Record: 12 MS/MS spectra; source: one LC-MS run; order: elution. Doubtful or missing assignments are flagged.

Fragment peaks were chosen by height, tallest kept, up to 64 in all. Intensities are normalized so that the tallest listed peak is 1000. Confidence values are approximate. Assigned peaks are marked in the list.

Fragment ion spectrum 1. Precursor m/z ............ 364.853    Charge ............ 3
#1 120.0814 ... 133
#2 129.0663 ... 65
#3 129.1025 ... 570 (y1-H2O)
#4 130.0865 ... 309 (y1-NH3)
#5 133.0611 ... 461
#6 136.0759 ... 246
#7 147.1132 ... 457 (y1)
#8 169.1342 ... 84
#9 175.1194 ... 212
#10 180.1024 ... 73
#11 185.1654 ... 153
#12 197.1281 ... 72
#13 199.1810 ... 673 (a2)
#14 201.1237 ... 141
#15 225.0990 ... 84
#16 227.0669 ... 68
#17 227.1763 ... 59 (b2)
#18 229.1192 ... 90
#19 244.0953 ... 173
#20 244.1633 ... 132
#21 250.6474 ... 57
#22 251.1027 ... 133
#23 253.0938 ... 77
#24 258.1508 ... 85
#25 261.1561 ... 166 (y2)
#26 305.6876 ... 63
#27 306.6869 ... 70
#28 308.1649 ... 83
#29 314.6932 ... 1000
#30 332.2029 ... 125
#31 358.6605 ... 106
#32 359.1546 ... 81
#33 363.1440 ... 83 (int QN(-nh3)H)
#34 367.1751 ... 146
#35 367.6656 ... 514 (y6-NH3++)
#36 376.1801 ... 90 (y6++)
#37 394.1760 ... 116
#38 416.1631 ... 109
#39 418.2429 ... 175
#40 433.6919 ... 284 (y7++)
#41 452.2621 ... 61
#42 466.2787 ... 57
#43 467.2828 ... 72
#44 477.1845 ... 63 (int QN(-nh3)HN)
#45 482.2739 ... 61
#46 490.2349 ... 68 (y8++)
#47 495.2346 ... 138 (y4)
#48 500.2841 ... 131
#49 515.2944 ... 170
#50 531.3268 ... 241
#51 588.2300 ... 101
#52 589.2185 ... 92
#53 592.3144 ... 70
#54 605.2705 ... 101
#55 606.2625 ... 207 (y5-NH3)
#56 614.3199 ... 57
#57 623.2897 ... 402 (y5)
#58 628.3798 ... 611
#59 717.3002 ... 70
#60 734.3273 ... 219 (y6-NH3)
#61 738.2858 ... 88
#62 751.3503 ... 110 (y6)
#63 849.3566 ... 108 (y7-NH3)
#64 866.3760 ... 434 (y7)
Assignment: LIDQQN(-nh3)HNK (65%); alternatively LIDQQ(-nh3)NHNK (5%)
Localization is not certain.

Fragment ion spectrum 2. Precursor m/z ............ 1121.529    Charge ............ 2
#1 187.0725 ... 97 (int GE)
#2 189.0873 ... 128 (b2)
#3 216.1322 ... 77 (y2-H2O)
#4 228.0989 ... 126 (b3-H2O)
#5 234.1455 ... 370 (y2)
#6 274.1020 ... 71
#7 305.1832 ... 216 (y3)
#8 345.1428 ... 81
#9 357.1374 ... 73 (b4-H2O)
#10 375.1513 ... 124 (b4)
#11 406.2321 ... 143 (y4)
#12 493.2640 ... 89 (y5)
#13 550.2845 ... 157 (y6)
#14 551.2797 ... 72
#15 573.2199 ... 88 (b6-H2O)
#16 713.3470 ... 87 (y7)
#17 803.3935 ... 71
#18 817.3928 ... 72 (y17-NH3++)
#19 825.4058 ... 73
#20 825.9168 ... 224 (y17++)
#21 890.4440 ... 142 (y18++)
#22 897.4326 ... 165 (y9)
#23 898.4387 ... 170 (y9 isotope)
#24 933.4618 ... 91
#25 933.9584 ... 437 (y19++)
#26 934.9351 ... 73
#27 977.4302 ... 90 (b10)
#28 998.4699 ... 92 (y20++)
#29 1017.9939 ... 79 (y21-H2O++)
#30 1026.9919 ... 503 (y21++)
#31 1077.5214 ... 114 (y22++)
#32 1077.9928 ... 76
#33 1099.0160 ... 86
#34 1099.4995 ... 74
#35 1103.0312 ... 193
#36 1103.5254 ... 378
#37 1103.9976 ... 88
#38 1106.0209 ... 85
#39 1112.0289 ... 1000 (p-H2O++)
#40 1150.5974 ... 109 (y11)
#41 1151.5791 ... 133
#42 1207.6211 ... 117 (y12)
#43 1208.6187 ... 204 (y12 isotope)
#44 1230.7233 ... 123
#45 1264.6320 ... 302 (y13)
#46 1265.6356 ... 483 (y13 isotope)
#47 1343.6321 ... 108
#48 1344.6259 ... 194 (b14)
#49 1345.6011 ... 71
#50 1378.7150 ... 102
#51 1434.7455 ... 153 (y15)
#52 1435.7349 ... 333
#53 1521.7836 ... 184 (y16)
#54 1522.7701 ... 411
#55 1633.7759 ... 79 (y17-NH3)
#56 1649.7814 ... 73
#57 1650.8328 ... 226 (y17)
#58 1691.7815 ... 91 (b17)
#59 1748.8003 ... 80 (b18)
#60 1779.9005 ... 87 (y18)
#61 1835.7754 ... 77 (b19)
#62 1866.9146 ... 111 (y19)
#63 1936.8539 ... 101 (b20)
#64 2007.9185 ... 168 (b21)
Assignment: STGESEQ(deam)SGLGGPRPSYGSTASK at M+1 (90%)
Modified residues: deamidation on Q7; Elemental formula: C91H145N27O39; Calculated monoisotopic mass: 2240.0193 Da; Explained intensity: 73%; Stretches of unproven order: G9-L10, P13-R14, P15-S16, S22-K23

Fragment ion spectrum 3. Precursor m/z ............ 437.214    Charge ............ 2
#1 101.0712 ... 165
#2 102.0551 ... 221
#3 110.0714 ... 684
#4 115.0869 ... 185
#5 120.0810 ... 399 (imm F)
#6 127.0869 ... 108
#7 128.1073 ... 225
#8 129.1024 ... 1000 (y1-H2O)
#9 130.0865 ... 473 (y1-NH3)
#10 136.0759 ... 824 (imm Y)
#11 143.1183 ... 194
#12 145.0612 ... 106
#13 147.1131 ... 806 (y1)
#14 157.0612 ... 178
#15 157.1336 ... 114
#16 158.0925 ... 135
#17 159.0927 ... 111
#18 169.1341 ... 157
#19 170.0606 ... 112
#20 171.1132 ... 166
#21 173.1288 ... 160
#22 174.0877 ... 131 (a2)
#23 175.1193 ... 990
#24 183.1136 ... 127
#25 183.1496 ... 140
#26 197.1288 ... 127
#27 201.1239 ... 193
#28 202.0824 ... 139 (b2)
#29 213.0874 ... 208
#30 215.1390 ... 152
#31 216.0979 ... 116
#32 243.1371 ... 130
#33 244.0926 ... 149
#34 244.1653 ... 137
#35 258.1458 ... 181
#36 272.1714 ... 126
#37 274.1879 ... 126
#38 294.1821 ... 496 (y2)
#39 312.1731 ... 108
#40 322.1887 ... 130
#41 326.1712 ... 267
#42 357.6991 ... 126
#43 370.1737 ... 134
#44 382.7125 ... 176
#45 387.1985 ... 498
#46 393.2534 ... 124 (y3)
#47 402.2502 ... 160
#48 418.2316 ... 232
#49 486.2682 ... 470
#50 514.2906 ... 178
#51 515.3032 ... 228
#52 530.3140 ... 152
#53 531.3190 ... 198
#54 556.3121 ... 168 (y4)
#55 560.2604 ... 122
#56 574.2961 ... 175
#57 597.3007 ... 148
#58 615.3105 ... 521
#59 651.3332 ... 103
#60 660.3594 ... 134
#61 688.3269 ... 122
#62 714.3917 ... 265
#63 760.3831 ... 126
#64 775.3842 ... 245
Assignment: NSDYVFK at M+1 (98%)
Modified residues: none; Elemental formula: C40H57N9O13; Calculated monoisotopic mass: 871.4076 Da; Explained intensity: 29%; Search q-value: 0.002; Stretches of unproven order: N1-S2

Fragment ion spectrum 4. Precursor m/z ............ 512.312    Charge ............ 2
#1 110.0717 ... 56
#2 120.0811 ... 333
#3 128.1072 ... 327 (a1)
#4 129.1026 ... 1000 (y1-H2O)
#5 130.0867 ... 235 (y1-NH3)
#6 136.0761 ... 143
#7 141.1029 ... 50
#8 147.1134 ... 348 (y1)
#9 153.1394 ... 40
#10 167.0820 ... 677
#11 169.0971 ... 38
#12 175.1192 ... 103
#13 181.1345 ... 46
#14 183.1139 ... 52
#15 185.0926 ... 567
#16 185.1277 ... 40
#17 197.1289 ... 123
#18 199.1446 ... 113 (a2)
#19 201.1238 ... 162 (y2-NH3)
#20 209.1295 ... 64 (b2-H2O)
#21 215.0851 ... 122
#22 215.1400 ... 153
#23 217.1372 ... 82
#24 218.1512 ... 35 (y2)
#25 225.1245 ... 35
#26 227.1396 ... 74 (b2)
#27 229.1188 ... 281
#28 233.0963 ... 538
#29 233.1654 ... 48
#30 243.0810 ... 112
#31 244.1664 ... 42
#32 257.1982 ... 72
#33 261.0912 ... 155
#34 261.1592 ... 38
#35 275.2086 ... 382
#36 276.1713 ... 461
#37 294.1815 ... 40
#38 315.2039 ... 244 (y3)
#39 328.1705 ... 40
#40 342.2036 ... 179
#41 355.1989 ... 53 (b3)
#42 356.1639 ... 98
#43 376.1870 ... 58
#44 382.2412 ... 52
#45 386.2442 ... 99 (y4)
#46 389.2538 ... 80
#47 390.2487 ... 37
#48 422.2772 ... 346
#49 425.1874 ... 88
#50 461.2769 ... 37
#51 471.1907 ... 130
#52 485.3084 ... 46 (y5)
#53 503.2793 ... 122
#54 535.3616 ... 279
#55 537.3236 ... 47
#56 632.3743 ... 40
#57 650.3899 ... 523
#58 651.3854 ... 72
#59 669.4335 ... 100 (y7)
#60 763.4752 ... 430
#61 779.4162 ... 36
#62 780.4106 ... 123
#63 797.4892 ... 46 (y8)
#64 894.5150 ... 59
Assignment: (ac)-IAQAIVAPAK (85%)
Modified residues: acetylation on the N-terminus; Elemental formula: C47H82N12O13; Calculated monoisotopic mass: 1022.6124 Da; Explained intensity: 28%; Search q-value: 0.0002; Stretches of unproven order: I1-A2, A4-I5

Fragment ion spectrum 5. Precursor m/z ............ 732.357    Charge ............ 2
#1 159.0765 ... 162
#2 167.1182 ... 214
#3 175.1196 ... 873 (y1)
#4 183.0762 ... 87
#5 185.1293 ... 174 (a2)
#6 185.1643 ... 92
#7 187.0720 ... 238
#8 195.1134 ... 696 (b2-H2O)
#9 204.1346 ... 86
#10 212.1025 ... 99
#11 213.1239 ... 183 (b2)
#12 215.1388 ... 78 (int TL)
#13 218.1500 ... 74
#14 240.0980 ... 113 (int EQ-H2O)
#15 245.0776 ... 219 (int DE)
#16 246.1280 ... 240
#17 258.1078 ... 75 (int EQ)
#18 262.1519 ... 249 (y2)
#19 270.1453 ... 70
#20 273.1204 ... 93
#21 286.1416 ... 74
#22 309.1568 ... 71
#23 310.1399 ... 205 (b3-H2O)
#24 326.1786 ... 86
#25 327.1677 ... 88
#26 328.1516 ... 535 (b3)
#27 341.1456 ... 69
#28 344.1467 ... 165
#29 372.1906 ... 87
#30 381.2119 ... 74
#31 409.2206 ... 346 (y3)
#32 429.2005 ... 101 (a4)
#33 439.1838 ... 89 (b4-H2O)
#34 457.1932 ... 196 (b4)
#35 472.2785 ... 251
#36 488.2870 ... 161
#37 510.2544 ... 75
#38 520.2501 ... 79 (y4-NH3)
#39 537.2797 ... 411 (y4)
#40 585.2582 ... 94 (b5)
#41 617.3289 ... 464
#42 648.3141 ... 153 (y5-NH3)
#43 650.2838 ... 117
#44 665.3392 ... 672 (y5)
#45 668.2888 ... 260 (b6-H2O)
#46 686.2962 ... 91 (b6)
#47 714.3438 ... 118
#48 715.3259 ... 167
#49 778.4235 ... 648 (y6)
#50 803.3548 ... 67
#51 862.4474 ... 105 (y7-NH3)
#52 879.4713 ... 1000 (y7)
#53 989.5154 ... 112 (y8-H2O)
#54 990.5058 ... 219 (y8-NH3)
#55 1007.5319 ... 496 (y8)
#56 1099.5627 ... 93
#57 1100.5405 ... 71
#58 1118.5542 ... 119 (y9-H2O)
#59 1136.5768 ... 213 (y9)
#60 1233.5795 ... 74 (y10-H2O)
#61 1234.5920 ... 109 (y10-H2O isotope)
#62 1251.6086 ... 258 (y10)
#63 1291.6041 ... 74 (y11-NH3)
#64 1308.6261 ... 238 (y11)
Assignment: (ac)-LGDEQTLQQFSR (85%)
Modified residues: acetylation on the N-terminus; Elemental formula: C62H98N18O23; Calculated monoisotopic mass: 1462.7052 Da; Explained intensity: 72%; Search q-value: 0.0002; Stretches of unproven order: none

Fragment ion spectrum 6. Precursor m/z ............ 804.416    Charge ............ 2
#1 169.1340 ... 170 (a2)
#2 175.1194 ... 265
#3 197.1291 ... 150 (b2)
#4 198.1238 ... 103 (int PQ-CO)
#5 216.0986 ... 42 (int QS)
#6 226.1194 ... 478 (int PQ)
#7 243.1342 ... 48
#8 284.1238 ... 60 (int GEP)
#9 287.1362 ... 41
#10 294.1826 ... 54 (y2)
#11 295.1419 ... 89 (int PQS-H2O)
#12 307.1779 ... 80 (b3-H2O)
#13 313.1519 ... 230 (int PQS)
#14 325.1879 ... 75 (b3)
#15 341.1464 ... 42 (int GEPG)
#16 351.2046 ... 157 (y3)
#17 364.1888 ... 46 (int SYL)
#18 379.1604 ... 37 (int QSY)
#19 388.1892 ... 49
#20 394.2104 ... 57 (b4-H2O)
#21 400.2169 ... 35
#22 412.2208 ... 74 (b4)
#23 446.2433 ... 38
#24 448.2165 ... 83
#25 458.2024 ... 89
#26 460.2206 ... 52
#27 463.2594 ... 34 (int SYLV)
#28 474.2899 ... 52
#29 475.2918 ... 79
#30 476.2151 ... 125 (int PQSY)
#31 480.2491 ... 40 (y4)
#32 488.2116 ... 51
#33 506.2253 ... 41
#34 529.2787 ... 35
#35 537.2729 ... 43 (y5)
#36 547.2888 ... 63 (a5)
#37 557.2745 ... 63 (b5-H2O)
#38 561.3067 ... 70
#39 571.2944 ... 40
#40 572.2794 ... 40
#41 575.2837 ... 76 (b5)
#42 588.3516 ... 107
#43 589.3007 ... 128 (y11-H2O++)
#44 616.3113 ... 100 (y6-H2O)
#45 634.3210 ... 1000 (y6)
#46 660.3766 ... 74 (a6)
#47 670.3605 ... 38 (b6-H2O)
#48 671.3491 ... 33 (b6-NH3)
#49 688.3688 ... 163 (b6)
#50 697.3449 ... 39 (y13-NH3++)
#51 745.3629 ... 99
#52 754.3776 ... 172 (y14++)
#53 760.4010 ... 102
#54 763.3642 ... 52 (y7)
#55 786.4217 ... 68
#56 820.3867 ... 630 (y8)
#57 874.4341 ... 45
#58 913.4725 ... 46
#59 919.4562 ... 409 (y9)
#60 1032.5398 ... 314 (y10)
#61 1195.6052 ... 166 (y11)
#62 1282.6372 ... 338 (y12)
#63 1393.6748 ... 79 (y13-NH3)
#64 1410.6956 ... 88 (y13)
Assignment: VPQSYLVGEPGEGFK at M+1 (99%)
Modified residues: none; Elemental formula: C74H111N17O23; Calculated monoisotopic mass: 1605.8039 Da; Explained intensity: 80%; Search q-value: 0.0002; Stretches of unproven order: F14-K15

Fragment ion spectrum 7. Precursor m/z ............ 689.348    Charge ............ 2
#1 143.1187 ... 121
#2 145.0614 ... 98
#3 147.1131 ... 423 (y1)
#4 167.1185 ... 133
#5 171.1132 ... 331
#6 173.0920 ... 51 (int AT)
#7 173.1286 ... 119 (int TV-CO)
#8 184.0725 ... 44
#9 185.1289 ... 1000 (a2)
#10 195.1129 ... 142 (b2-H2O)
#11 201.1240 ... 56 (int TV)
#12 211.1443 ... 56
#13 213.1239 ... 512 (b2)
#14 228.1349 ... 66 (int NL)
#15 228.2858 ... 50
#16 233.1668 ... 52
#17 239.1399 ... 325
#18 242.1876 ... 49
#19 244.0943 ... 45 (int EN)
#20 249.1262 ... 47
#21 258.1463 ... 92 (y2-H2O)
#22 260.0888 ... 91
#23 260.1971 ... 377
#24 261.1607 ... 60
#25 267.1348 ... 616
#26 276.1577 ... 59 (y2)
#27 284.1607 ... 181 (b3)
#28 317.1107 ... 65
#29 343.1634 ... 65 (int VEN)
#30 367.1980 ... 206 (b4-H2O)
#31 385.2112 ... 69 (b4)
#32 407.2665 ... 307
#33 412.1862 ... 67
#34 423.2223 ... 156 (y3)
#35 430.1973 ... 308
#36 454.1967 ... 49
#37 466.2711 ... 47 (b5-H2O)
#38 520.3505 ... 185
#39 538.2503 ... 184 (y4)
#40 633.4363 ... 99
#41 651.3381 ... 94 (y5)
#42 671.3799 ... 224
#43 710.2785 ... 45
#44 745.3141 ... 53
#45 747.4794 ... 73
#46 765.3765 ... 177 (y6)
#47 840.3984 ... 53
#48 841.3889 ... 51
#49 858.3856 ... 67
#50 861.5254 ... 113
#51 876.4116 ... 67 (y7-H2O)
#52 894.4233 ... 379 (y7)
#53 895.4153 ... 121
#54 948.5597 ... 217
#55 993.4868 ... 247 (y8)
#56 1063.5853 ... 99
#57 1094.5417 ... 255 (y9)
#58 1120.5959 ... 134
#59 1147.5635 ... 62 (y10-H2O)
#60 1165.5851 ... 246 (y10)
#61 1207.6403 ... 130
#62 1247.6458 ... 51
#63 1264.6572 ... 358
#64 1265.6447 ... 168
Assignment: (ac)-GLATVENLDFEK (80%)

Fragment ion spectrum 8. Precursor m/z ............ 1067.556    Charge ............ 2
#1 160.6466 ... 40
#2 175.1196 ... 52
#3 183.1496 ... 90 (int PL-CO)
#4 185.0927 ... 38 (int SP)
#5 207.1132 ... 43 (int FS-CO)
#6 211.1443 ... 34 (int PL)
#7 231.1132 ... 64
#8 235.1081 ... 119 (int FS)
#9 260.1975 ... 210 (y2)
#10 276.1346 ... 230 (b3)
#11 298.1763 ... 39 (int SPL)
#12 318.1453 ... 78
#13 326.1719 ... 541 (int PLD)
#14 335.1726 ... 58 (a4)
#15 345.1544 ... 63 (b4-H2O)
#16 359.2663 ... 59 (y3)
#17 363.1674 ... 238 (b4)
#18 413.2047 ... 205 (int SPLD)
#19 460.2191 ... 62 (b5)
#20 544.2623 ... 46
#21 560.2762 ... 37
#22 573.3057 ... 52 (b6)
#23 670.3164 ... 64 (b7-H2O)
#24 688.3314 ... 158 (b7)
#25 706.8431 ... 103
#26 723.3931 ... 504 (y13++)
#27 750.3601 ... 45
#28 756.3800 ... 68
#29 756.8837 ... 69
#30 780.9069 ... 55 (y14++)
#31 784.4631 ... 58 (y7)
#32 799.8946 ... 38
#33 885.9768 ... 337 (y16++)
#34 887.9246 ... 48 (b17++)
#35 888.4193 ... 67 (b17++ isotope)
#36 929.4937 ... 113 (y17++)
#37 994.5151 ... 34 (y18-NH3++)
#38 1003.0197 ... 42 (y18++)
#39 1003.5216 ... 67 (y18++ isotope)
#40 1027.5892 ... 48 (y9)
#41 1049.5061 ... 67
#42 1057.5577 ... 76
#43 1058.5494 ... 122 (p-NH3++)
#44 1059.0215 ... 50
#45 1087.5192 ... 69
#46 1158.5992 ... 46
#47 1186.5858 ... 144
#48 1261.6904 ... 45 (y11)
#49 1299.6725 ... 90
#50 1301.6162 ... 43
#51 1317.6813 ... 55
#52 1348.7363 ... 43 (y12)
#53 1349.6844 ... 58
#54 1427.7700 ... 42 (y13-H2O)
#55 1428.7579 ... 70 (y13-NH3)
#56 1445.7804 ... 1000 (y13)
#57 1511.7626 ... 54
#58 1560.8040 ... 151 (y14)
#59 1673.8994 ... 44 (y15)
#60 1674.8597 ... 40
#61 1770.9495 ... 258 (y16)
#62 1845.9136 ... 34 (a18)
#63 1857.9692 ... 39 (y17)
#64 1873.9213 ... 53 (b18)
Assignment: GAFSPLDPSSFSRPEQAVIK at M+1 (99%)
Modified residues: none; Elemental formula: C96H149N25O30; Calculated monoisotopic mass: 2132.0902 Da; Explained intensity: 80%; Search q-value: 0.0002; Stretches of unproven order: G1-A2, S10-F11, S12-R13, P14-A17, I19-K20

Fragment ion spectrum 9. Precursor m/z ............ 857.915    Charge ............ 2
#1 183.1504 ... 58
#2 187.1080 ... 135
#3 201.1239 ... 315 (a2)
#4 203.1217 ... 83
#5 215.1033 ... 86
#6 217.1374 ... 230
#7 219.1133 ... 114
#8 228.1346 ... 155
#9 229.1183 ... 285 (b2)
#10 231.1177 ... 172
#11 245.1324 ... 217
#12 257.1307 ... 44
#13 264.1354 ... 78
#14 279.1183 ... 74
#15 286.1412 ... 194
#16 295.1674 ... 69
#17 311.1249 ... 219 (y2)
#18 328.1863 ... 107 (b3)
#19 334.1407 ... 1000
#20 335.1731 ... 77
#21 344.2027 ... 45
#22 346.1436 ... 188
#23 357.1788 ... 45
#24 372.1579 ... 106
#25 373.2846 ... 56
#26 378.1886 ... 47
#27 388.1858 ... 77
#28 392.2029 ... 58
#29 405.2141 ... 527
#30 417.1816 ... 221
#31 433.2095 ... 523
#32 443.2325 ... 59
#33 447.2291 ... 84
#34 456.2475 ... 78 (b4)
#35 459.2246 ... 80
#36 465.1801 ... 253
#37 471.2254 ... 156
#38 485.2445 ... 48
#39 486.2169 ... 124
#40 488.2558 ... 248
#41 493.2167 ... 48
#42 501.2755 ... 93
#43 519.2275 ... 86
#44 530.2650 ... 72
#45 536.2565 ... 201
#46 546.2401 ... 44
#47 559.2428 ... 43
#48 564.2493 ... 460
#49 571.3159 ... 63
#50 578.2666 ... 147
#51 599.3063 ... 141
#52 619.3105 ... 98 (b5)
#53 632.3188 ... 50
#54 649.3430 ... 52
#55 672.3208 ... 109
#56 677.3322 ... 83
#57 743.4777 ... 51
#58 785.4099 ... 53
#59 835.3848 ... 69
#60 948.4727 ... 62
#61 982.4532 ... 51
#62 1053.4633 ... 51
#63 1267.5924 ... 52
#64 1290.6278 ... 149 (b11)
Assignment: DIVQYIADKEDIYE at M+1 (85%)
Modified residues: none; Elemental formula: C77H116N16O28; Calculated monoisotopic mass: 1712.8145 Da; Explained intensity: 14%; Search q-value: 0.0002; Stretches of unproven order: D1-I2, I6-D11, Y13-E14

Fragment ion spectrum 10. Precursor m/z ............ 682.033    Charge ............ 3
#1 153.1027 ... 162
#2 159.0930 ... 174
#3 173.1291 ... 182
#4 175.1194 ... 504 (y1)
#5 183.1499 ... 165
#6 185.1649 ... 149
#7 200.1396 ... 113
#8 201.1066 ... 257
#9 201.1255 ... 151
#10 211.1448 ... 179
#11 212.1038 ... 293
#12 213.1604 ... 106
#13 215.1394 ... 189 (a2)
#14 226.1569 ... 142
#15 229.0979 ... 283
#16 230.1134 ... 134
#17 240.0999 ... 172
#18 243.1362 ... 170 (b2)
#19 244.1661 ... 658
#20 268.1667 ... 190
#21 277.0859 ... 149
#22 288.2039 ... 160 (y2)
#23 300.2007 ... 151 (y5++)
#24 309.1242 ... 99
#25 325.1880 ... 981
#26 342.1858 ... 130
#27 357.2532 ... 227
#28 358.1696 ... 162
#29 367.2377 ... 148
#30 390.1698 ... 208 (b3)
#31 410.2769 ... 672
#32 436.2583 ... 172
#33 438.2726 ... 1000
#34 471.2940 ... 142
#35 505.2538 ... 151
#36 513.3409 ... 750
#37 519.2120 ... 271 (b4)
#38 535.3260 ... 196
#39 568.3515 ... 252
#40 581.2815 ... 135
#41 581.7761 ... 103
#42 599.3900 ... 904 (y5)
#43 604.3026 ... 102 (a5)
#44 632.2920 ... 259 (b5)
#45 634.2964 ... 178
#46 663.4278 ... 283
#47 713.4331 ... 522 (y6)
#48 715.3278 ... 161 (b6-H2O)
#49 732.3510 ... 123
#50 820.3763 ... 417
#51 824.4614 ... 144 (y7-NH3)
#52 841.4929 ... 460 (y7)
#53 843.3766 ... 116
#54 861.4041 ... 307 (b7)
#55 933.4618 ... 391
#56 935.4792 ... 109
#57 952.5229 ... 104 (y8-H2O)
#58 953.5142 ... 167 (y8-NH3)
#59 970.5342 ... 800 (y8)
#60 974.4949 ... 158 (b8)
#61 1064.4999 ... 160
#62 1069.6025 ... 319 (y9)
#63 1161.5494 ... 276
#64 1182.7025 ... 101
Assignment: IEM(ox)EITQLVEQNPTLLR at M+1 (99%)
Modified residues: oxidation on M3; Elemental formula: C88H151N23O30S; Calculated monoisotopic mass: 2042.0718 Da; Explained intensity: 35%; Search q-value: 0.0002; Stretches of unproven order: I1-E2, T6-Q7, P13-L15

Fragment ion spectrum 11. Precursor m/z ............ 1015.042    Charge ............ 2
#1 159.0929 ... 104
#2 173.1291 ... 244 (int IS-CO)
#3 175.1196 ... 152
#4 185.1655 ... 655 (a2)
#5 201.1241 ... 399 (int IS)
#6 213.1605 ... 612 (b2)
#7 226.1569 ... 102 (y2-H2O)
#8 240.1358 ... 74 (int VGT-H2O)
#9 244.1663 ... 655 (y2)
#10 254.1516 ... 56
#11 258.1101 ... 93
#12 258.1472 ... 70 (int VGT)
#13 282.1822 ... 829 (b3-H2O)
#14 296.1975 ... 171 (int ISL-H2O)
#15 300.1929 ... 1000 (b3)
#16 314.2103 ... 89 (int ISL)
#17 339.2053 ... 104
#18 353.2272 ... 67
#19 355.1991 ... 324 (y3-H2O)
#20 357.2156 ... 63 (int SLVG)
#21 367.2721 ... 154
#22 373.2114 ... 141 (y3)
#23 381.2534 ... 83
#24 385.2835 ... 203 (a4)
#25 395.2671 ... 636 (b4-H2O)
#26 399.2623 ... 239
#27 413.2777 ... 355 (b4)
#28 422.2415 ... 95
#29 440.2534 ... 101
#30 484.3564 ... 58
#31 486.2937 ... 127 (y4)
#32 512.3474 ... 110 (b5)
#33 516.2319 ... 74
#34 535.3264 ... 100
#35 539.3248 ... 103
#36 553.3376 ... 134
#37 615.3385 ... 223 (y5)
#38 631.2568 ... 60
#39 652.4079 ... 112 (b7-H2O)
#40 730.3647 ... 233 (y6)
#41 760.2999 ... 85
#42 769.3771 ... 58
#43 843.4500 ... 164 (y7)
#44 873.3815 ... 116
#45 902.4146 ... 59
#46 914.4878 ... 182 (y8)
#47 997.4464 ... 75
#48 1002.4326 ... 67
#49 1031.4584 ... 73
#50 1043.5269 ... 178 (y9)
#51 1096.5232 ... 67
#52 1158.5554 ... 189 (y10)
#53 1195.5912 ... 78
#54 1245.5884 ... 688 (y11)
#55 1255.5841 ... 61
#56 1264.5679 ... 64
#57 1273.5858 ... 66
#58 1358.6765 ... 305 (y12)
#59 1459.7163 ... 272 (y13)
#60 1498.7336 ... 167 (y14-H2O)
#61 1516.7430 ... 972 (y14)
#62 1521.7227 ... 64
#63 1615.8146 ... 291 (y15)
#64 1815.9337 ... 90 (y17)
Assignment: VISLVGTLSDEALDEIEPK at M+1 (99%)
Modified residues: none; Elemental formula: C89H150N20O33; Calculated monoisotopic mass: 2027.0674 Da; Explained intensity: 80%; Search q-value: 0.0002; Stretches of unproven order: V1-I2, P18-K19

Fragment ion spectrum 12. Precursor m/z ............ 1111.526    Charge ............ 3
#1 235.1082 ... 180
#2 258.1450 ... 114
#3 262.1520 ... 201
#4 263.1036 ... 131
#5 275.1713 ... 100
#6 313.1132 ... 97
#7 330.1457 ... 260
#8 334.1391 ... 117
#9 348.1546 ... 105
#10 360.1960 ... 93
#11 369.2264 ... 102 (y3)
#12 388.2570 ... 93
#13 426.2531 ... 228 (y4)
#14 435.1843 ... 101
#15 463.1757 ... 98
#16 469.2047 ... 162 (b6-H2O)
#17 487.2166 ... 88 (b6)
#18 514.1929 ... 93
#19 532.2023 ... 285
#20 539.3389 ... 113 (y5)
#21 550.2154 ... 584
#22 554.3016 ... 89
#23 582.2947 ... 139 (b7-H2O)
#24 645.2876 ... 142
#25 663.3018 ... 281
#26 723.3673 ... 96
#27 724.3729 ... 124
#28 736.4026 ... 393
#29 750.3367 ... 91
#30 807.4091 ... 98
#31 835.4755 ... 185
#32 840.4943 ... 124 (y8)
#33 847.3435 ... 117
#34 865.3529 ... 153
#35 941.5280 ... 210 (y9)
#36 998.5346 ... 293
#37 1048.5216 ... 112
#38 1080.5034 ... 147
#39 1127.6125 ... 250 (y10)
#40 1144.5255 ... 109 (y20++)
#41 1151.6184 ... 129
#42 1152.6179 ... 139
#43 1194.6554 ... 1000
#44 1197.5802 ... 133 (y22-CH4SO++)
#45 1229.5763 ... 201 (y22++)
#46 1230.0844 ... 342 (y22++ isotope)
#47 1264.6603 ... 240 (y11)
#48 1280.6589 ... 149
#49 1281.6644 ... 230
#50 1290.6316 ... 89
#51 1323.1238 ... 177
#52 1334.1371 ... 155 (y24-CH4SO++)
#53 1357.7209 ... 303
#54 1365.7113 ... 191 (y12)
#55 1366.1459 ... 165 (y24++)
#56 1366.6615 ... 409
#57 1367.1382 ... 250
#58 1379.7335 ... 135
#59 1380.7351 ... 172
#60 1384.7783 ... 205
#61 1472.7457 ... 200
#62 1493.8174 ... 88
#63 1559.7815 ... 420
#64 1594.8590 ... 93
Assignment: GVGDGTISWGLESDDDM(ox)TLTHWTGMIIGPPR at M+2 (90%)
Modified residues: oxidation on M17; Elemental formula: C144H220N38O49S2; Calculated monoisotopic mass: 3329.5333 Da; Explained intensity: 24%; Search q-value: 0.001; Stretches of unproven order: G1-T6, S8-W9, G10-L11, E12-L19, G24-I26, P29-R31

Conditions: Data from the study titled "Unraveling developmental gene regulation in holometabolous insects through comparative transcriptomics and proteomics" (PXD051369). This sample is of Bombyx mori origin. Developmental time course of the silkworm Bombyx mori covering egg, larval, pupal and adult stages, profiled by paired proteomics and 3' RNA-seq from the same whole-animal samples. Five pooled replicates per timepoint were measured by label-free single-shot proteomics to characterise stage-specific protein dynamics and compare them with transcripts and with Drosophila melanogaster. Experimental condition: material: whole animal; time: pupa, day 3 post-pupation; stage: pupa. Protein cleavage by trypsin. Data were collected with HCD fragmentation on Orbitrap Exploris 480.